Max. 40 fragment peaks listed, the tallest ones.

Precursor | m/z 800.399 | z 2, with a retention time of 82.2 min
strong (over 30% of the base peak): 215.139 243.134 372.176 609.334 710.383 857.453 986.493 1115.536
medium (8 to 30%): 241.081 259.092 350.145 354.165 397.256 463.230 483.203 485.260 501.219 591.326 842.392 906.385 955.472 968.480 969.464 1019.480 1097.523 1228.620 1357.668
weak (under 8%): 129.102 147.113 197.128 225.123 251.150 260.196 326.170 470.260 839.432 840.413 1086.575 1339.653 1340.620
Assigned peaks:
  147.113 y1 +K
  260.196 y2 +I
  397.256 y3 +H
  609.334 y5 +PD
  710.383 y6 +T
  857.453 y7 +F
  986.493 y8 +E
  1115.536 y9 +E
  1228.620 y10 +L
  1357.668 y11 +E
  243.134 b2 +LE
  372.176 b3 +E
  485.260 b4 +L
  129.102 y1-H2O
  591.326 y5-H2O
  968.480 y8-H2O
  969.464 y8-NH3
  1097.523 y9-H2O
  1339.653 y11-H2O
  225.123 b2-H2O
  354.165 b3-H2O
  215.139 a2
  241.081 int. EE-H2O
  251.150 int. HI
  259.092 int. EE
  350.145 int. PDH
  463.230 int. PDHI
  501.219 int. EELE
Shortlist:
1. LEELEEFTPDHIK (confidence 99%)
PTMs: none
Chemical formula: C72H110N16O25
Calculated mass: 1598.7828 Da
Explained intensity: 88%
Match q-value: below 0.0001
Species: Bacillus atrophaeus
Stretches of unproven order: L1-E2, P9-D10

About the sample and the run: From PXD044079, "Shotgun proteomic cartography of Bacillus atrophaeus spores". The sample is from Bacillus atrophaeus ATCC 9372. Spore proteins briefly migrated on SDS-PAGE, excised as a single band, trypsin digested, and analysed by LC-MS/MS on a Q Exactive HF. Experimental condition: strain: ATCC 9372; material: spores; extract: SDS-PAGE single band, trypsin digest. Enzymatic digestion was performed using trypsin. Mass spectrometer: Q Exactive HF.